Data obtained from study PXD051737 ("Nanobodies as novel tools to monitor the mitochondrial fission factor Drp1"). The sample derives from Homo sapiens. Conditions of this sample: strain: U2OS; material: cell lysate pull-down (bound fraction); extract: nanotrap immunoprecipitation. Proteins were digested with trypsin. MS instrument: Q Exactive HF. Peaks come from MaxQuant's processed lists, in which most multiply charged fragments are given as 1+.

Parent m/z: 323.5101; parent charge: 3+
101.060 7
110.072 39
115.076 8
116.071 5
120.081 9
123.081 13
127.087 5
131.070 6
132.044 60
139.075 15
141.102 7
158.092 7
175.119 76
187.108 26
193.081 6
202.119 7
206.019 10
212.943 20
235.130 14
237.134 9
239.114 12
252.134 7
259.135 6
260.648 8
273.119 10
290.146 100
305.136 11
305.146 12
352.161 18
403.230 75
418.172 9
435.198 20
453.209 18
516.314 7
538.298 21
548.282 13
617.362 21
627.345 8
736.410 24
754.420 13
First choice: DVHTLLDR (very high)
Modified residues: none
Molecular formula: C41H69N13O14
Monoisotopic mass: 967.5087 Da
Error: -0.2 ppm
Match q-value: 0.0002
Species: Homo sapiens
Precursor neutral mass: 967.508 Da
Fragment assignments: immonium H = 110.072 | y1-17 = 158.092 | y1 = 175.119 | a2 = 187.108 | y3(2+) = 202.119 | int VH = 237.134 | int HT = 239.114 | y2-17 = 273.119 | y2 = 290.146 | b3 = 352.161 | y3 = 403.230 | b4-18 = 435.198 | b4 = 453.209 | y4 = 516.314 | b5-18 = 548.282 | y5 = 617.362 | y6-18 = 736.410 | y6 = 754.420